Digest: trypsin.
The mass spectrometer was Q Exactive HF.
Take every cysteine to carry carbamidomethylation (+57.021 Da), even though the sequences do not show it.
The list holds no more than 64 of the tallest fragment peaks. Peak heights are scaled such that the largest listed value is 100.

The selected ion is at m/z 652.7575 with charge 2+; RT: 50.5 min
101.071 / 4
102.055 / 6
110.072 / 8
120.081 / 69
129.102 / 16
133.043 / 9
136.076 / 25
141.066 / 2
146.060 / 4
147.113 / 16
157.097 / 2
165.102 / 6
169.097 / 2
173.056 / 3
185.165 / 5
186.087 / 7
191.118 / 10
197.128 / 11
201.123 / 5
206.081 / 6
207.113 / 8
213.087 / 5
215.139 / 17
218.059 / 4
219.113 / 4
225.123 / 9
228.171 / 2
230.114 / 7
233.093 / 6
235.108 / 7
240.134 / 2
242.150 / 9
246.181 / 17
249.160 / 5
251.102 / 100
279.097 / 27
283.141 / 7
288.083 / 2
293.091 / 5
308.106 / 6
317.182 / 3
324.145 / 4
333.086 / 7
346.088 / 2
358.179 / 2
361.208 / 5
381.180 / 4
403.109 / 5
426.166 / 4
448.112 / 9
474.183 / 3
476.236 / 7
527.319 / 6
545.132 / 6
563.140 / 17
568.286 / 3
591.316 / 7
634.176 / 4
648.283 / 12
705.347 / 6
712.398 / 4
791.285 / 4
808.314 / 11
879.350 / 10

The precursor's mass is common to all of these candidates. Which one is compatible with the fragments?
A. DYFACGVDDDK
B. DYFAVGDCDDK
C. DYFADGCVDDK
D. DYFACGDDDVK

Best fit: D
Matched b and y ions by option: 6 for A, 5 for B, 6 for C and 9 for D.

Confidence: 0.99
Marked peaks: 147.113 y1, 246.181 y2, 361.208 y3, 476.236 y4, 648.283 y6, 808.314 y7, 879.350 y8, 279.097 b2, 426.166 b3, 129.102 y1-H2O, 228.171 y2-H2O, 791.285 y7-NH3, 251.102 a2, 173.056 internal GD, 191.118 internal FA-CO, 218.059 internal CG, 219.113 internal FA, 288.083 internal GDD, 333.086 internal CGD, 346.088 internal DDD, 403.109 internal GDDD, 448.112 internal CGDD, 120.081 Imm-F, 133.043 Imm-C(cam), 136.076 Imm-Y